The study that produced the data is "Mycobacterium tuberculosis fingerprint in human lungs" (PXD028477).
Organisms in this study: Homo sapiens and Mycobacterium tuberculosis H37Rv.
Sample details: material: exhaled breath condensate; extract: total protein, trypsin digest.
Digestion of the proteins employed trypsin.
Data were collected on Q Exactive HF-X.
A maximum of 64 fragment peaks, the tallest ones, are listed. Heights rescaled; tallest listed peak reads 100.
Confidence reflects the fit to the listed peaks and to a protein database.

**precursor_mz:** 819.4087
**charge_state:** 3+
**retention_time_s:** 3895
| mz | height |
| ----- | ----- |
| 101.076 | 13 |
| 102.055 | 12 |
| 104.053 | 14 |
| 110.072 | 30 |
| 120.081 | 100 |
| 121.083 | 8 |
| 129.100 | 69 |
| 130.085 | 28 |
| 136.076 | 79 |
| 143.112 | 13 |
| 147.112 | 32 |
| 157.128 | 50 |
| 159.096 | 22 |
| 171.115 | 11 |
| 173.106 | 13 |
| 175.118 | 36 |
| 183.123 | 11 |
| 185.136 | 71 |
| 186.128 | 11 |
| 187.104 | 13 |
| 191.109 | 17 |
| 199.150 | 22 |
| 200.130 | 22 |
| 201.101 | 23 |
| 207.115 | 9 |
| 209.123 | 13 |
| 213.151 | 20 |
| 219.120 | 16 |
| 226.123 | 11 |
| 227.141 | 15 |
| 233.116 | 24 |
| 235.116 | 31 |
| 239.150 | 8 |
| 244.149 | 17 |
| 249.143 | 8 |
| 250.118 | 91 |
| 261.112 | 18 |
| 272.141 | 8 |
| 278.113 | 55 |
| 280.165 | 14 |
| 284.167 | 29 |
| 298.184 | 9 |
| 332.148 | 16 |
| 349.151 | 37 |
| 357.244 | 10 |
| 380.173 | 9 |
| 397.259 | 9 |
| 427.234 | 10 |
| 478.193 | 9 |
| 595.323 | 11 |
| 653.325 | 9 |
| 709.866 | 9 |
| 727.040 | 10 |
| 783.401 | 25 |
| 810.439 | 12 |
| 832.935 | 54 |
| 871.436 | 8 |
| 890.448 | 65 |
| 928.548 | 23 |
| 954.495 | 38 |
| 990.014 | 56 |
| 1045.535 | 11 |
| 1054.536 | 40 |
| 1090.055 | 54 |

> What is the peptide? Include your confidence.
NYAEAKDVFLGMFLYEYARR
Assignment confidence: 0.99
Competing matches: none

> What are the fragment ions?
102.055: imm. E; 104.053: imm. M; 120.081: imm. F; 121.083: imm. F isotope; 136.076: imm. Y; 175.118: y1; 250.118: a2; 278.113: b2; 349.151: b3; 478.193: b4; 653.325: y10++; 709.866: y11++; 727.040: y18+++; 783.401: y12++; 832.935: y13++; 890.448: y14++; 954.495: y15++; 990.014: y16++; 1045.535: y17-H2O++; 1054.536: y17++; 1090.055: y18++